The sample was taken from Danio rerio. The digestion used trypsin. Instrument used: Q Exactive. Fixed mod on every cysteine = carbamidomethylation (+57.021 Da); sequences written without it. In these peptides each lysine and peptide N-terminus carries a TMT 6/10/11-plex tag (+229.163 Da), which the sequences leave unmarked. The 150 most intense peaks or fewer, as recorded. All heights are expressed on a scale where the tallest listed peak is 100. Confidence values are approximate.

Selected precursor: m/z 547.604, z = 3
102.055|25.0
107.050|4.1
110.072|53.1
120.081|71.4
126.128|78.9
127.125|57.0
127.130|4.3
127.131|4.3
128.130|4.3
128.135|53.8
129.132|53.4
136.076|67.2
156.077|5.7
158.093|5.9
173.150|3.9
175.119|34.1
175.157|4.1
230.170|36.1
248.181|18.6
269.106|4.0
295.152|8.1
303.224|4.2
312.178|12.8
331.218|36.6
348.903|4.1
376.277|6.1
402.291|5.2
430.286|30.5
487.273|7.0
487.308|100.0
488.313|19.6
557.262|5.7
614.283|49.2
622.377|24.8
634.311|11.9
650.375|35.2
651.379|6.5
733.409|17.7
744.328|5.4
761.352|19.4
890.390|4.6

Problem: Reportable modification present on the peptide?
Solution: No, nothing to report.

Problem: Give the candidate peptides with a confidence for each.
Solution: TVGYTEFGNMHR
Estimated probability: 0.99

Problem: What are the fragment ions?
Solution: 175.119 y1, 312.178 y2, 557.262 y4, 614.283 y5, 761.352 y6, 890.390 y7, 331.218 b1, 430.286 b2, 487.308 b3, 650.375 b4, 158.093 y1-NH3, 295.152 y2-NH3, 744.328 y6-NH3, 733.409 b5-H2O, 303.224 a1, 402.291 a2, 622.377 a4, 269.106 int. MH, 102.055 immonium E, 110.072 immonium H, 120.081 immonium F, 136.076 immonium Y, 230.170 intact tag, 126.128 reporter ion, 127.125 reporter ion, 127.130 reporter ion, 127.131 reporter ion, 128.130 reporter ion, 128.135 reporter ion, 129.132 reporter ion, 488.313 b3+i, 651.379 b4+i

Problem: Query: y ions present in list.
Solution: y1, y2, y4, y5, y6 and y7.

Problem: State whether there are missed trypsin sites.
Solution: No site was missed.

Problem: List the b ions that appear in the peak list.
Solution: b1, b2, b3 and b4.